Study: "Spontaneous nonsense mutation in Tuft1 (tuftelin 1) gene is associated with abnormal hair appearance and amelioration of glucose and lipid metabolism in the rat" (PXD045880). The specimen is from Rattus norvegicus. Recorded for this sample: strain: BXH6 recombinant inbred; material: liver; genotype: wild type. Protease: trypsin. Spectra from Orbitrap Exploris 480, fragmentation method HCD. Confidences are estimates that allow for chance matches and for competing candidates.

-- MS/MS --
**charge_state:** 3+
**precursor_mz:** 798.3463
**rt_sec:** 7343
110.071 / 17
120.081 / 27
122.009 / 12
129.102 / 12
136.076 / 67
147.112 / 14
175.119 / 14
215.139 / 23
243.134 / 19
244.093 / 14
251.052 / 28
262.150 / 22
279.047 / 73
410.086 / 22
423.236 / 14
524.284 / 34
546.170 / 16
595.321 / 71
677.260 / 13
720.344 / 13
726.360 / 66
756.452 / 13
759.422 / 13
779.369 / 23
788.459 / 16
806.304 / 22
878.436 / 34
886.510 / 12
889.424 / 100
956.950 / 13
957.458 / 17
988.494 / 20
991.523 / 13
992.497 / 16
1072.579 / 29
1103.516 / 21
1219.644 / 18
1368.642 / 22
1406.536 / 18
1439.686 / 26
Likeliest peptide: C(mmts)EMASTGEVAC(mmts)FGEGIHTAFLK
Match confidence: probable, 90%
Runners-up: none found
Chemical formula: C101H157N25O32S5; Theoretical neutral mass: 2392.0030 Da; Explained intensity: 37%; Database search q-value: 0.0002; Protein: Carbamoyl-phosphate synthase [ammonia], mitochondrial (Cps1, P07756); Residues: 1327-1348; Protein's organism: Rattus norvegicus; Neutral mass: 2392.017 Da; Order not fixed by the main ion series: C1-E2, S5-V9, G13-E14, G15-L21
Fragment matches: {"H immonium": 110.071, "F immonium": 120.081, "a1": 122.009, "y1-H2O": 129.102, "y1": 147.112, "GEG internal": 244.093, "a2": 251.052, "b2": 279.047, "b3": 410.086, "IHTA internal": 423.236, "y13++": 720.344, "y8": 886.510, "y18++": 956.950, "y18++ M+1": 957.458, "y10": 1072.579, "y11": 1219.644, "y12": 1368.642, "y13": 1439.686}